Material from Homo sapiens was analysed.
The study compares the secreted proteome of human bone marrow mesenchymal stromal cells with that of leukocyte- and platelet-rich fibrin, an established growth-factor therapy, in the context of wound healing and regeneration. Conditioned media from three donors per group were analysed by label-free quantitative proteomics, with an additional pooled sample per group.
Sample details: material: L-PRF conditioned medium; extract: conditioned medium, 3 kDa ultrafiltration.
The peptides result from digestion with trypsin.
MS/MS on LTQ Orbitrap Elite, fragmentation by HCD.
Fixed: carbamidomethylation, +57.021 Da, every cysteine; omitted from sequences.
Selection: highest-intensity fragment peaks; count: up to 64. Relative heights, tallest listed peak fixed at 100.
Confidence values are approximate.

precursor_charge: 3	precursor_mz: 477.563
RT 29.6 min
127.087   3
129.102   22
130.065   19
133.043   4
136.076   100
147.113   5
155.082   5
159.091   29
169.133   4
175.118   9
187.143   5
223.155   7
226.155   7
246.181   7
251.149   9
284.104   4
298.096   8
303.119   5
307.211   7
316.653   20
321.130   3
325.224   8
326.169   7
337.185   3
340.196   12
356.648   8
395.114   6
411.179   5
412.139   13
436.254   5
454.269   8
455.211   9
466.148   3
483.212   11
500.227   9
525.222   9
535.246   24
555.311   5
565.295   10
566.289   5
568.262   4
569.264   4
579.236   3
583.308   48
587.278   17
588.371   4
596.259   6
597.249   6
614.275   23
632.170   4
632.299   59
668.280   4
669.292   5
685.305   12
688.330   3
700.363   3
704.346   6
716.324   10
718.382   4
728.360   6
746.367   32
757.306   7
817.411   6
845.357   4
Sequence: KPVEEYANCHLA
P(correct): 99%
Monoisotopic mass: 1429.6660 Da; From protein: Serotransferrin (TF, P02787); Taxon: Homo sapiens; Termini: one end was not made by the enzyme
Explained peaks:
  136.08 Imm-Y
  583.31 b5
  746.37 b6
  614.28 y5
  412.14 int(NCH)
  340.20 y3
  685.31 y6
  565.30 b5-18
  500.23 y4
  251.15 int(HL)
  455.21 int(PVEE)
  525.22 int(NCHL)
  454.27 b4
  298.10 int(CH)
  325.22 b3
  307.21 b3-18
  226.16 b2
  223.16 int(HL-28)
  326.17 int(PVE)
  597.25 y5-17
  728.36 b6-18
  817.41 b7
  436.25 b4-18
  555.31 a5
  566.29 b5-17
  411.18 int(CHL)
  668.28 y6-17
  133.04 Imm-C(cam)